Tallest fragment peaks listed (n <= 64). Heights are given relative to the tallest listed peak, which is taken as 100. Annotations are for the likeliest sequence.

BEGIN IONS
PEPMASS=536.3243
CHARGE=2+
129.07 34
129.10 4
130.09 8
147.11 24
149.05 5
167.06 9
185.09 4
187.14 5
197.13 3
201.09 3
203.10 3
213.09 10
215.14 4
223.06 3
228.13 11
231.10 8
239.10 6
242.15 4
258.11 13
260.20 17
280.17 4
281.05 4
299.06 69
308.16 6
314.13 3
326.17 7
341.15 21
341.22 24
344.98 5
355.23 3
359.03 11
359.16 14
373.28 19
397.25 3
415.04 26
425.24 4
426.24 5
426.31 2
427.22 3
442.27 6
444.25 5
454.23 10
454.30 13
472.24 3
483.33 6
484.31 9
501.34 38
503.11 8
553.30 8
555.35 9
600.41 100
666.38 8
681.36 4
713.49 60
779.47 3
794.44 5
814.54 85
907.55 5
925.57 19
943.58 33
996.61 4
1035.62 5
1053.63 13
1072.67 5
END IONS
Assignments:
* 147.11 = y1+
* 260.20 = y2+
* 373.28 = y3+
* 501.34 = y4+
* 600.41 = y5+
* 713.49 = y6+
* 814.54 = y7+
* 943.58 = y8+
* 129.07 = b2+
* 258.11 = b3+
* 359.16 = b4+
* 472.24 = b5+
* 129.10 = y1-H2O+
* 130.09 = y1-NH3+
* 483.33 = y4-H2O+
* 484.31 = y4-NH3+
* 925.57 = y8-H2O+
* 996.61 = y9-H2O+
* 341.15 = b4-H2O+
* 454.23 = b5-H2O+
* 553.30 = b6-H2O+
* 681.36 = b7-H2O+
* 794.44 = b8-H2O+
* 444.25 = a5+
* 187.14 = int TI-CO
* 197.13 = int TI-H2O
* 201.09 = int AE
* 203.10 = int ET-CO
* 213.09 = int ET-H2O
* 215.14 = int TI
* 228.13 = int VQ
* 231.10 = int ET
* 242.15 = int QL
* 341.22 = int IVQ
* 355.23 = int QLI
* 442.27 = int TIVQ
* 454.30 = int IVQL
Putative peptide: GAETIVQLIK
Assignment confidence: 0.99
Mods: none
Molecular formula: C48H86N12O15
Calculated monoisotopic mass: 1070.6336 Da
Mass error: +0.5 ppm
Explained intensity: 73%
Backbone bonds with an ion: 8 of 9
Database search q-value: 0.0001
Organism: Trichoplusia ni
Neutral mass: 1070.634 Da

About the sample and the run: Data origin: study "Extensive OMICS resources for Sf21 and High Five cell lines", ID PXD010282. Species in the dataset: Spodoptera frugiperda and Trichoplusia ni. The sample: strain: High Five; material: cells; extract: tryptic peptides, high pH reversed-phase prefractionated; method: MaxQuant Andromeda peak list, HCD FTMS. enzyme=trypsin. Fragment m/z values are singly charged equivalents where a charge could be assigned, and as recorded otherwise.